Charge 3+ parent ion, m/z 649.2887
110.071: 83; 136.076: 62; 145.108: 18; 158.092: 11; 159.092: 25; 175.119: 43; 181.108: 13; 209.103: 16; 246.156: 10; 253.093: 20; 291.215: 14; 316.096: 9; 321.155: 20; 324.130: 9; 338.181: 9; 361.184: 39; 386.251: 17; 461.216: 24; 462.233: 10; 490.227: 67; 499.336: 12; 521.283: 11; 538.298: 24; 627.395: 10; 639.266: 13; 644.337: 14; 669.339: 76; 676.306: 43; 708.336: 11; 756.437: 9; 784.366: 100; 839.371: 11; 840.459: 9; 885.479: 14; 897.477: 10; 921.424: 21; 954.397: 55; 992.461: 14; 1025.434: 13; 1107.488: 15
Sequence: (+144.10)-TDEWYDAHDMSIYR
Match confidence: secure
Mods: an iTRAQ 4-plex tag on the N-terminus
Molecular formula: C83[13C]3H120N21[15N]O28S
Theoretical neutral mass: 1944.8434 Da
Precursor error: +0.4 ppm
Matched intensity: 86%
Bond coverage: 12 of 13
Residues the ladder does not order: S11-I12
Assignments: 175.119 is y1, 338.181 is y2, 538.298 is y4, 669.339 is y5, 784.366 is y6, 921.424 is y7, 461.216 is y7(2+), 992.461 is y8, 1107.488 is y9, 246.156 is b1, 361.184 is b2, 490.227 is b3, 676.306 is b4, 839.371 is b5, 954.397 is b6, 1025.434 is b7, 639.266 is b9(2+), 158.092 is y1-17, 321.155 is y2-17, 462.233 is a3, 181.108 is internal AH-28, 209.103 is internal AH, 253.093 is internal HD, 324.130 is internal DAH, 110.071 is imm. H, 136.076 is imm. Y, 159.092 is imm. W, 145.108 is intact tag

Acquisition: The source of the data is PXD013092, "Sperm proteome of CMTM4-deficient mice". Sample organism: Mus musculus. Sample conditions: material: sperm; itraq mix: Cmtm4 knockout and wild type. The proteins were cleaved with trypsin. The instrument in this experiment was Q Exactive.